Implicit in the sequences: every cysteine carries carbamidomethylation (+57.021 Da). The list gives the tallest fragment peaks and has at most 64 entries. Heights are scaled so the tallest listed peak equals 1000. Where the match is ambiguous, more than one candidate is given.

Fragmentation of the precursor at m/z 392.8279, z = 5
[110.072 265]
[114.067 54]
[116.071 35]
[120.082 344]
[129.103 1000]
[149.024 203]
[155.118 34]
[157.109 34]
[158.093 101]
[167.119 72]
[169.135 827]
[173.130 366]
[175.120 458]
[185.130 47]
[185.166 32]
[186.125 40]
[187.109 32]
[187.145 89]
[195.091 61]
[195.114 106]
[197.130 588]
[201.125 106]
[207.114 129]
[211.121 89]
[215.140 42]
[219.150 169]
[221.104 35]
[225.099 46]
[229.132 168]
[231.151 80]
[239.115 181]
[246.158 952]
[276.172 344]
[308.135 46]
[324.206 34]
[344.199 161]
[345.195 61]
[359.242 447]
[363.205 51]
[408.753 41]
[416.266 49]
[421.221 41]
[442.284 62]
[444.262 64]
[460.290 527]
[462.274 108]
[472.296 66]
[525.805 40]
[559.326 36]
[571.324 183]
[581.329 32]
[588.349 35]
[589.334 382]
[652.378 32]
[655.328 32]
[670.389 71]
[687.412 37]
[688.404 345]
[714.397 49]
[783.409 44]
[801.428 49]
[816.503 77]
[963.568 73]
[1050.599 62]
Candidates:
* PVFKSITHSFKVQ[+0.9840]TLAR: 0.99
Mods: deamidation on Q13 | Mass error: +4.5 ppm | Explained intensity: 75% | From protein: Phytanoyl-CoA dioxygenase domain-containing protein 1 (PHYHD1, Q5SRE7) | Position in protein: 112-128 | Order not shown by the fragments: P1-V2, I6-H8
Annotation: 110.072 = immonium H, 120.082 = immonium F, 157.109 = y1-H2O, 158.093 = y1-NH3, 169.135 = a2, 173.130 = SI-CO internal, 175.120 = y1, 185.130 = LA internal, 187.145 = IT-CO internal, 197.130 = b2, 201.125 = SI internal, 211.121 = TH-CO internal, 215.140 = IT internal, 221.104 = TH-H2O internal, 225.099 = HS internal, 229.132 = y2-NH3, 239.115 = TH internal, 246.158 = y2, 276.172 = FK internal, 344.199 = b3, 345.195 = FKS-H2O internal, 359.242 = y3, 363.205 = FKS internal, 408.753 = y7^2, 442.284 = y4-H2O, 460.290 = y4, 462.274 = VFKS internal, 472.296 = b4, 525.805 = y9^2, 559.326 = b5, 571.324 = y5-H2O, 589.334 = y5, 670.389 = y6-H2O, 688.404 = y6, 816.503 = y7, 963.568 = y8, 1050.599 = y9

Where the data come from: The sample was taken from Homo sapiens. Spectra were acquired by HCD fragmentation.